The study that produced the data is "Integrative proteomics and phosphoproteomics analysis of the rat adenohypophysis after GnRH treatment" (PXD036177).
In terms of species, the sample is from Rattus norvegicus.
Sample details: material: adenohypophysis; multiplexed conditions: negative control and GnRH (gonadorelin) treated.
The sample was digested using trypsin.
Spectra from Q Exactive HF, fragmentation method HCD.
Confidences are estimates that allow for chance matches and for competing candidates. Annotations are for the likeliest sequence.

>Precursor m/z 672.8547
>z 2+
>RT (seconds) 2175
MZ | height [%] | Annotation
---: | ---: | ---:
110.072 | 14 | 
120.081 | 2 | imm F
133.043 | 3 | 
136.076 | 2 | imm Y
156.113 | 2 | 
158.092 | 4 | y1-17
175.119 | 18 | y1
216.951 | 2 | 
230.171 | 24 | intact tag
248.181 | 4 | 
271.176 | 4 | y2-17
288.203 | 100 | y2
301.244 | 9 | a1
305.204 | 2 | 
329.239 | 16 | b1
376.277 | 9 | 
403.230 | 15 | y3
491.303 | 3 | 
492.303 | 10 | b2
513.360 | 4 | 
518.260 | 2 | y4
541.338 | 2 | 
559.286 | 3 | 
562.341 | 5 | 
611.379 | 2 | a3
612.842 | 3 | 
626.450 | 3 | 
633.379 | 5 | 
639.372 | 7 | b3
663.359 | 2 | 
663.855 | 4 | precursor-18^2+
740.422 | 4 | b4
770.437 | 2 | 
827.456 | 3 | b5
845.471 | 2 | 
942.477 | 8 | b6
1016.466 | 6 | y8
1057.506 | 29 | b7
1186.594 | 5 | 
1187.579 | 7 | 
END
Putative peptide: (+229.16)-VYFTSN(+0.98)DIR (confidence 0.99)
Elemental formula: C58[13C]4H94N13[15N]O19 | Theoretical neutral mass: 1343.6924 Da | Error: +1.8 ppm | Matched intensity: 77% | Protein match: Coxsackie virus and adenovirus receptor-like 1 (Cxadrl1, G3V9H2) | Precursor neutral mass: 1343.695 Da | Order not fixed by the main ion series: none